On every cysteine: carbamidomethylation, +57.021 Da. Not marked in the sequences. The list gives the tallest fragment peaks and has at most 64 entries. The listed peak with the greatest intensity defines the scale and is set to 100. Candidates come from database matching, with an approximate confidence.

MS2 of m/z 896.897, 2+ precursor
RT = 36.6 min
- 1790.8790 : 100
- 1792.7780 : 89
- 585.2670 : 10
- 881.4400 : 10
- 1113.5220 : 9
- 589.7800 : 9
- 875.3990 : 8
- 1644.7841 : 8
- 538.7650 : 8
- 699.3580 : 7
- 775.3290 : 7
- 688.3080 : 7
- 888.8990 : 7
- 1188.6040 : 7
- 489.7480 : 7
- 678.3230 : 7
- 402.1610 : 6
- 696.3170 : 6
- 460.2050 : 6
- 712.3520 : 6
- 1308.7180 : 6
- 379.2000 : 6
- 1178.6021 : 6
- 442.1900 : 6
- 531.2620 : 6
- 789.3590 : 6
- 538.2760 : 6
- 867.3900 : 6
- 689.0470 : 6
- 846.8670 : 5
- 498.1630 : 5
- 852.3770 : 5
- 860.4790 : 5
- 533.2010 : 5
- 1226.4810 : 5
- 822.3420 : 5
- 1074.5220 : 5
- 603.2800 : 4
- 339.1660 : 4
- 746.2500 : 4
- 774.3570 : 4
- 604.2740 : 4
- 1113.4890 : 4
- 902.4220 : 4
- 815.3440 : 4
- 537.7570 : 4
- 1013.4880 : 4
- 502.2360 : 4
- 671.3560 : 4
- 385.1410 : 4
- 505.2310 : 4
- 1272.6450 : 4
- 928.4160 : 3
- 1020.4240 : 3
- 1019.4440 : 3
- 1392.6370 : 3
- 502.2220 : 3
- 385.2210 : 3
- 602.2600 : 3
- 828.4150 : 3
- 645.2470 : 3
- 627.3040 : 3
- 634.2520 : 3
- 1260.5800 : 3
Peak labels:
y5: 627.3040
y6 +F: 774.3570
y7 +T: 875.3990
y9 +TH: 1113.5220
y10 +F: 1260.5800
y11^2+ +M: 696.3170
y13^2+ +GE: 789.3590
b4: 402.1610
b5 +M: 533.2010
b9: 1019.4440
b4-17: 385.1410
b14-17^2+: 815.3440
precursor: 1792.7780
Best hit: TNGEMFTHTFSETYK, 90%
Monoisotopic mass: 1791.7774 Da
Explained intensity: 29%
Protein's organism: Chlamydomonas reinhardtii
Observed mass: 1791.779 Da
Order not shown by the fragments: T1-N2, G3-E4, T7-H8, S11-K15

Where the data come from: The peptides come from proteins digested with trypsin. The instrument in this experiment was Q Exactive.